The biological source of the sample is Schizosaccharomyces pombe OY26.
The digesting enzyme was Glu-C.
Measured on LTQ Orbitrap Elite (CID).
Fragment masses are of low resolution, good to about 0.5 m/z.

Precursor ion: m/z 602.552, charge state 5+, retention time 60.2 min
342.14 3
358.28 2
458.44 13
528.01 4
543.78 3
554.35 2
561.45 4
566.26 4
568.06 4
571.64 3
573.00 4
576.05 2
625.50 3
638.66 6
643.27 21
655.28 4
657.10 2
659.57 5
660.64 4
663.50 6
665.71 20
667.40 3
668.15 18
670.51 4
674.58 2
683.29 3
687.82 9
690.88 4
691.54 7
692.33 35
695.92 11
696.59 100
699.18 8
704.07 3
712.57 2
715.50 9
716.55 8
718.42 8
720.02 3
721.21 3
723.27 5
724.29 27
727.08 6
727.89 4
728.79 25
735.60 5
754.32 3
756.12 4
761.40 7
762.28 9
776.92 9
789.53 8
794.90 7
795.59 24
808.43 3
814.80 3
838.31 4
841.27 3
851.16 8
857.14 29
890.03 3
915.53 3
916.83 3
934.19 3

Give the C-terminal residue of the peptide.
It is glutamate (E).

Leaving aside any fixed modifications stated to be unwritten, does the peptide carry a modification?
No.

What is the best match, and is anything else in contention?
VKNVGKTLVNRTAGLKNANDSLKGRILE (99%)

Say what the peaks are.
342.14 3 b3
358.28 2 n/a
458.44 13 y8++
528.01 4 n/a
543.78 3 n/a
554.35 2 n/a
561.45 4 n/a
566.26 4 n/a
568.06 4 n/a
571.64 3 n/a
573.00 4 n/a
576.05 2 n/a
625.50 3 n/a
638.66 6 n/a
643.27 21 n/a
655.28 4 n/a
657.10 2 n/a
659.57 5 n/a
660.64 4 n/a
663.50 6 n/a
665.71 20 y12++
667.40 3 n/a
668.15 18 n/a
670.51 4 n/a
674.58 2 n/a
683.29 3 n/a
687.82 9 n/a
690.88 4 n/a
691.54 7 n/a
692.33 35 n/a
695.92 11 n/a
696.59 100 n/a
699.18 8 n/a
704.07 3 n/a
712.57 2 n/a
715.50 9 y6
716.55 8 n/a
718.42 8 n/a
720.02 3 n/a
721.21 3 n/a
723.27 5 n/a
724.29 27 n/a
727.08 6 n/a
727.89 4 n/a
728.79 25 n/a
735.60 5 n/a
754.32 3 n/a
756.12 4 n/a
761.40 7 n/a
762.28 9 n/a
776.92 9 b15++ or y14-H2O++
789.53 8 n/a
794.90 7 n/a
795.59 24 n/a
808.43 3 n/a
814.80 3 n/a
838.31 4 n/a
841.27 3 n/a
851.16 8 n/a
857.14 29 y24+++
890.03 3 n/a
915.53 3 y8
916.83 3 n/a
934.19 3 n/a

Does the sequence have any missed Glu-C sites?
No, none.

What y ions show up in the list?
y6, y8, y12 and y24.

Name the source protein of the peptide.
Small ribosomal subunit protein eS1B (rps102, O94438), residues 40 to 67 (not unique: other genes encoding it, 1).

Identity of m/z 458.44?
The peak at m/z 458.44 is the ion y8++, which here means the last 8 residues (SLKGRILE), charge 2+.